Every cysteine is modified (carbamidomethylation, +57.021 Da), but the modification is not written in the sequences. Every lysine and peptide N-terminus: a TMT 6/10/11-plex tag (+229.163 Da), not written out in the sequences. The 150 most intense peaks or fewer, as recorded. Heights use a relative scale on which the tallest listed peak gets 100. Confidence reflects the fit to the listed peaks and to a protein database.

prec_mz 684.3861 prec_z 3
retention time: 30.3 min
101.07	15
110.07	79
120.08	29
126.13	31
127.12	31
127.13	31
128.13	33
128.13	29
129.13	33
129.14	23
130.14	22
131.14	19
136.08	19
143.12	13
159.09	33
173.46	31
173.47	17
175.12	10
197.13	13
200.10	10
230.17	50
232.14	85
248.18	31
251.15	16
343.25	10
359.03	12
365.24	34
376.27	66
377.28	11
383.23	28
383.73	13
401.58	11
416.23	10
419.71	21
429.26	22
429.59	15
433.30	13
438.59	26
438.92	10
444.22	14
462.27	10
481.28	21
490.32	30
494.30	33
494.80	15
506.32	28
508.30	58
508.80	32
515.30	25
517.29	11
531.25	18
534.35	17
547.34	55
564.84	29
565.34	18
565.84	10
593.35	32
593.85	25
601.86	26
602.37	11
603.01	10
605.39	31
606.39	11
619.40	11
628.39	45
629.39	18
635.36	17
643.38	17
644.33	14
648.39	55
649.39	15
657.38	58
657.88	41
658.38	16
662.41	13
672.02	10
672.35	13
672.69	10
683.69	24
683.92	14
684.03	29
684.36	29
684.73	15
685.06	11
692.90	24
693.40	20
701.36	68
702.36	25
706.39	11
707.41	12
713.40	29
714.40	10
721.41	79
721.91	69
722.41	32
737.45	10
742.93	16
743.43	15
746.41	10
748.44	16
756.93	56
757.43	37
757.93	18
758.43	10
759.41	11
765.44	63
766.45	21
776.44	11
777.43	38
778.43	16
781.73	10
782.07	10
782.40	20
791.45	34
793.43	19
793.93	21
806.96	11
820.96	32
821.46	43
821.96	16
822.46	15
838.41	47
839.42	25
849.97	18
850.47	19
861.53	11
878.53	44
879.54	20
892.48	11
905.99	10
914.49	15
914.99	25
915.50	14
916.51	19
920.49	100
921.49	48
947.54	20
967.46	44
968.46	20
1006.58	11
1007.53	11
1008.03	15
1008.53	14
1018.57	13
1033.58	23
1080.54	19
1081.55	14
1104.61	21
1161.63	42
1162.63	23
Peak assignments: 376.27 -> y1 +K | 490.32 -> y2 +N | 547.34 -> y3 +G | 648.39 -> y4 +T | 777.43 -> y5 +E | 947.54 -> y7 +GL | 1018.57 -> y8 +A | 343.25 -> b1 +I | 506.32 -> b2 +Y | 605.39 -> b3 +V | 662.41 -> b4 +G | 791.45 -> b5 +E | 920.49 -> b6 +E | 1033.58 -> b7 +L | 1104.61 -> b8 +A | 1161.63 -> b9 +G | 759.41 -> y5-H2O | 136.08 -> imm(Y) | 230.17 -> cleaved tag | 126.13 -> reporter ion | 127.12 -> reporter ion | 127.13 -> reporter ion | 128.13 -> reporter ion | 128.13 -> reporter ion | 129.13 -> reporter ion | 129.14 -> reporter ion | 130.14 -> reporter ion | 131.14 -> reporter ion | 377.28 -> y1+i | 606.39 -> b3+i | 649.39 -> y4+i | 778.43 -> y5+i | 921.49 -> b6+i | 1162.63 -> b9+i
Call: IYVGEELAGLETGNK (prob. 99%)
Modifications: only the fixed ones
Elemental formula: C86[13C]8H153N19[15N]2O29
Backbone bonds with an ion: 14 of 14
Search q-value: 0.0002
Source protein: Uncharacterized protein (CTHT_0010320, G0S0K3)
Organism: Chaetomium thermophilum
Measured neutral mass: 2050.136 Da
Residues the ladder does not order: none

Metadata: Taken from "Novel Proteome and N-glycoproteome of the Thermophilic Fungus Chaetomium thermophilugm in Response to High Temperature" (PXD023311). The sample was taken from Thermochaetoides thermophila. Sample conditions: strain: CGMCC 3.17990; material: mycelium; medium: CCM medium; time: 3 days growth; temperature: 30, 50 and 55 °C mixed in one TMT set; fraction: 15. The proteins were cleaved with trypsin. Fragmentation was carried out by HCD, with Q Exactive Plus as the instrument.